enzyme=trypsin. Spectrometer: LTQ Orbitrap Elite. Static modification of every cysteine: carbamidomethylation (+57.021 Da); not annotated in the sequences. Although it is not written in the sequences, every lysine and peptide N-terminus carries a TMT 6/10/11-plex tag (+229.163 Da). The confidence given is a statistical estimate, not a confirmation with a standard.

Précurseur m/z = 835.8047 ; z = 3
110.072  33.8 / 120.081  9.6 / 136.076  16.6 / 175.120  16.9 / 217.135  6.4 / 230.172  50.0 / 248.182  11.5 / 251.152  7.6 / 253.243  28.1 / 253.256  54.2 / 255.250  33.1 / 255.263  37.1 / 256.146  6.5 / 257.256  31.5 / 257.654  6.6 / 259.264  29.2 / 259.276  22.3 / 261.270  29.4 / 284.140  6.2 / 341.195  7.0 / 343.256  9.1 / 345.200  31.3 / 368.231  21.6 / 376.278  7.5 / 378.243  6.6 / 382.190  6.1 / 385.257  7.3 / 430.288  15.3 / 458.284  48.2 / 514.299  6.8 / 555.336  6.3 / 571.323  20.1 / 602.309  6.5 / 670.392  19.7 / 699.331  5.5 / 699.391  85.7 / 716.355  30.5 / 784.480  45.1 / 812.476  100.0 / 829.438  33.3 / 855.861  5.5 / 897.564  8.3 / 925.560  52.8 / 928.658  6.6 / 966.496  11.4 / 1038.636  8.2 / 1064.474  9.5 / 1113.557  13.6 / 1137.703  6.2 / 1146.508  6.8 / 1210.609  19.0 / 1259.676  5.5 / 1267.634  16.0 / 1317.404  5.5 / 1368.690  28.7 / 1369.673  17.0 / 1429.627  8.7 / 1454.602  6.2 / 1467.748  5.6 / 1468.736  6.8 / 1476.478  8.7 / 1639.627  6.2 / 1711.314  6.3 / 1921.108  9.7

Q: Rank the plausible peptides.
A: DLPSGLLLVTGPFHLNGCPLR
ID confidence: firm, 99%

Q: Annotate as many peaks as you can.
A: 110.072 [H immonium] | 120.081 [F immonium] | 175.120 [y1] | 230.172 [tag ion] | 251.152 [internal HL] | 345.200 [b1] | 368.231 [y3-NH3] | 382.190 [internal PFH] | 385.257 [y3] | 430.288 [a2] | 458.284 [b2] | 555.336 [b3] | 602.309 [y5] | 699.331 [y6-NH3] | 699.391 [b5] | 716.355 [y6] | 784.480 [a6] | 812.476 [b6] | 829.438 [y7] | 897.564 [a7] | 925.560 [b7] | 966.496 [y8] | 1038.636 [b8] | 1113.557 [y9] | 1137.703 [b9] | 1210.609 [y10] | 1267.634 [y11] | 1368.690 [y12] | 1467.748 [y13]

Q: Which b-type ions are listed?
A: b1, b2, b3, b5, b6, b7, b8 and b9.

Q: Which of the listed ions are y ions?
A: y1, y3, y5, y6, y7, y8, y9, y10, y11, y12 and y13.